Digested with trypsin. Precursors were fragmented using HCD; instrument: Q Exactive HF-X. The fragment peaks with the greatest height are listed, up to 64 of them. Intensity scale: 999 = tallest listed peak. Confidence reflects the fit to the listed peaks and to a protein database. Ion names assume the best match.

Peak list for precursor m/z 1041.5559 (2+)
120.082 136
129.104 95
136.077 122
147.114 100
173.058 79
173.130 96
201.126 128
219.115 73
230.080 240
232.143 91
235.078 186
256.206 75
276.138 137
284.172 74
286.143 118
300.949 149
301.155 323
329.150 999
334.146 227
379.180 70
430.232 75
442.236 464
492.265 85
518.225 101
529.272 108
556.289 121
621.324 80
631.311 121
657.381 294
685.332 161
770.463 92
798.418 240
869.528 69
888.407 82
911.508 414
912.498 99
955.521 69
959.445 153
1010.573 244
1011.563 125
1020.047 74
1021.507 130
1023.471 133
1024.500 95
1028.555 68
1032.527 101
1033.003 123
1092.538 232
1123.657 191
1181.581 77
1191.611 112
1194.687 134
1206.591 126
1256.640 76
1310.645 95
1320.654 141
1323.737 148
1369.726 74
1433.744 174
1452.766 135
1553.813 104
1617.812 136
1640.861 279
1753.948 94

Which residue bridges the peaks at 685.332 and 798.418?
The gap equals 113.086 and corresponds to leucine or isoleucine (L/I), which has a residue mass of 113.084.

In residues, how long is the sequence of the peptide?
Residues: 19.

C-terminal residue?
Lysine, symbol K.

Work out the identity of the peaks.
  329.15 b3
  442.24 b4
  911.51 y8
  301.16 a3
  1640.86 b15
  1010.57 y9
  798.42 y7
  230.08 b2
  1123.66 y10
  685.33 y6
  959.45 b9
  1323.74 y12
  1452.77 y13
  1194.69 y11
  201.13 int IS
  556.29 y5
  529.27 b5
  1553.81 y14
  1032.53 prec-18^2
  147.11 y1
  173.13 int IS-28
  129.10 y1-18
  1753.95 y16
  888.41 b8
  173.06 b1
  284.17 y2
  955.52 y18^2

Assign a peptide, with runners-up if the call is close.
{"[Carbamyl]-EGVISTEEALVLLENSAHK": 0.90}

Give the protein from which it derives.
Daptomycin-sensing surface protein LiaX (liaX, A0AAW9JQL8, Carnobacterium maltaromaticum), residues 13 to 31.

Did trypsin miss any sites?
No missed sites.

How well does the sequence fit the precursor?
Theoretical m/z 1041.5393; mass error +15.9 ppm.